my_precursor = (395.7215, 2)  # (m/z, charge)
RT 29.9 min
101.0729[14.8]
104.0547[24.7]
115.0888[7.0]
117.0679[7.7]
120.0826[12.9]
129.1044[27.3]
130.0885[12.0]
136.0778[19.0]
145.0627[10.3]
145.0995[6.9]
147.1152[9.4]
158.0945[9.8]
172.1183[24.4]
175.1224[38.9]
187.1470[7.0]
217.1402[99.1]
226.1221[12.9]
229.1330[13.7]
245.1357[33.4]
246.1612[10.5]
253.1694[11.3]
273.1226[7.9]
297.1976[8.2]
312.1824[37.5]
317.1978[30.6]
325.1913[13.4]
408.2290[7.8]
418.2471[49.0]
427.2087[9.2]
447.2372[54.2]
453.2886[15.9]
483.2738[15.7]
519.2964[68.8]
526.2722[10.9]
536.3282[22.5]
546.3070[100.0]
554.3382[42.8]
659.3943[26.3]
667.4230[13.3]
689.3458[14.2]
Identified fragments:
y1	175.1224
y4	447.2372
y5	546.3070
y6	659.3943
b2	245.1357
y1-NH3	158.0945
a2	217.1402
int. SAN	273.1226
imm M	104.0547
Putative peptide: MLVSANR (95%)
Calculated mass: 789.4167 Da | Error: +14.8 ppm | Share of listed intensity explained: 41% | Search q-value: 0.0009
Probably mixed in: KPGAVTITTAAR [z=3] - y2 246.1612, y3 317.1978, y4 418.2471, b5 453.2886, y5 519.2964, b6 554.3382, b7 667.4230

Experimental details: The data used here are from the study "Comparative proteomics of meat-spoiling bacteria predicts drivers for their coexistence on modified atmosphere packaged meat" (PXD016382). The sample: material: bacterial cells; medium: meat simulation medium; time: exponential growth phase. Protein digestion was performed with trypsin. Tandem mass spectra were obtained on Q Exactive HF-X by means of HCD fragmentation.